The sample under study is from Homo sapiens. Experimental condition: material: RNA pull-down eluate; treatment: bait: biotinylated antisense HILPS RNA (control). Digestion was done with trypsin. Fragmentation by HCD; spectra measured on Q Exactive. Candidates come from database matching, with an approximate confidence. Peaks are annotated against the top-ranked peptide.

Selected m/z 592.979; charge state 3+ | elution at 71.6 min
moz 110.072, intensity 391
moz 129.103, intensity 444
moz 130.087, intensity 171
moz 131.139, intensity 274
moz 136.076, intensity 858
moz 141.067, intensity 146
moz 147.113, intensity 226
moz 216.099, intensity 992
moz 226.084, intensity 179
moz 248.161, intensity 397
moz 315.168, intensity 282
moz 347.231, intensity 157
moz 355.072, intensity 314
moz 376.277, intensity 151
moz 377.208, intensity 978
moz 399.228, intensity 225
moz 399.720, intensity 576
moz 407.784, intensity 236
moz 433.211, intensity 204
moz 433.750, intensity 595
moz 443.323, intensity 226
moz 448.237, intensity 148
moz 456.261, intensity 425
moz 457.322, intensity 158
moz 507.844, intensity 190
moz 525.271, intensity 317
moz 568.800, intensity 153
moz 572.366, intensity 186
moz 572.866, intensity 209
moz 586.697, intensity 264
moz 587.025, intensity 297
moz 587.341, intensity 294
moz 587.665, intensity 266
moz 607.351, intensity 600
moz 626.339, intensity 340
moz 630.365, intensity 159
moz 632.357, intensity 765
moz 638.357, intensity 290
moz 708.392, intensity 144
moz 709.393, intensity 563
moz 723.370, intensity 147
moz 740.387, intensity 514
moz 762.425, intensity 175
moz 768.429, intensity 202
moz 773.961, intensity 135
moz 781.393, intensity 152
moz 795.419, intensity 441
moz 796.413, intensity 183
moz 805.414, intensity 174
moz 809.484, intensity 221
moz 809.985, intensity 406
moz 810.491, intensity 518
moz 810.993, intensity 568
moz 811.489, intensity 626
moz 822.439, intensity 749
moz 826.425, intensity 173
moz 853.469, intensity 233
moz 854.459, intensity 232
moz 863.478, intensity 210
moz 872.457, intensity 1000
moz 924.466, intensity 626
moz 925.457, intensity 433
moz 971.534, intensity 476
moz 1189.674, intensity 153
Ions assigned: 626.339: y5; 740.387: y6 +N; 853.469: y7 +L; 448.237: b3 +(+57.02)-RAY; 632.357: b5 +IA; 795.419: b6 +Y; 924.466: b7 +E; 723.370: y6-NH3; 110.072: immonium H; 136.076: immonium Y
Candidates:
#1 (+57.02)-RAYIAYELNSVQHR 0.35
Measured neutral mass: 1775.915 Da